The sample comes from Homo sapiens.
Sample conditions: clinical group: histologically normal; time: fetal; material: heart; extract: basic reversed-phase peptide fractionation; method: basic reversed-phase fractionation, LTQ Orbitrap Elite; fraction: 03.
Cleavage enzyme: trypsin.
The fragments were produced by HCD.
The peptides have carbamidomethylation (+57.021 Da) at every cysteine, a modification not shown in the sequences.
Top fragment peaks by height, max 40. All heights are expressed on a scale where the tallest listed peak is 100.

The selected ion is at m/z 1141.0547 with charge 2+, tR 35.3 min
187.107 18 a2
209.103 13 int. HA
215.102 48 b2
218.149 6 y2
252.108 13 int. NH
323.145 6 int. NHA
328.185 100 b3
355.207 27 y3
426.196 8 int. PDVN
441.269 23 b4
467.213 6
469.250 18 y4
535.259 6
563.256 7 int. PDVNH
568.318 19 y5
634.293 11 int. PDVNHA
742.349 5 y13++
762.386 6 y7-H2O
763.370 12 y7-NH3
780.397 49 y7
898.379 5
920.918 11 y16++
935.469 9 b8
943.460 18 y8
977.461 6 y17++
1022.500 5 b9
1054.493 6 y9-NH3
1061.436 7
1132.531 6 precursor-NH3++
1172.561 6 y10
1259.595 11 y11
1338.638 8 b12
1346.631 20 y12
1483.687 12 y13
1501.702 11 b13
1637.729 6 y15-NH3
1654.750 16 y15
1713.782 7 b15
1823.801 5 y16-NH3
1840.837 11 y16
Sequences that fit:
- N(+0.98)VIIWGNHSSTQYPDVNHAK: confident
Modified residues: deamidation on N1 | Chemical formula: C101H149N29O32 | Backbone bonds with an ion: 14 of 19 | Protein: Malate dehydrogenase, cytoplasmic (MDH1, P40925) | Residues: 180-199 | Neutral mass: 2280.095 Da | Residues the ladder does not order: N1-V2, G6-N7, T11-Q12, P14-D15, A19-K20